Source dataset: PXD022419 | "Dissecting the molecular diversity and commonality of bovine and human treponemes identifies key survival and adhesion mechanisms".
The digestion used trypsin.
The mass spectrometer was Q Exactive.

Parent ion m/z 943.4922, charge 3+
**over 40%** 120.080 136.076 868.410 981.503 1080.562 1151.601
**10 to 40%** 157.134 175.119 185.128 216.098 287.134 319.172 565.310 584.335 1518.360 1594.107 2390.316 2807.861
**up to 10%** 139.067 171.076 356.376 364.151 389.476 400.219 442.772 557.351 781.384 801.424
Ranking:
1) ALINTALVAAYEADNFAVLSTDFVGSR (90%)
PTMs: none; Formula: C127H198N32O41; Matched intensity: 84%; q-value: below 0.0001; Residues whose order the peaks leave open: A1-L2, I3-A6, L7-F16, T21-D22, F23-V24, G25-S26
Interpreted peaks: F immonium 120.080, Y immonium 136.076, a2 157.134, y1 175.119, b2 185.128, int(NT) 216.098, int(NTA) 287.134, y3 319.172, int(AYE) 364.151, int(INTA) 400.219, y5 565.310, b6 584.335, y7 781.384, y8 868.410, y9 981.503, y10 1080.562, y11 1151.601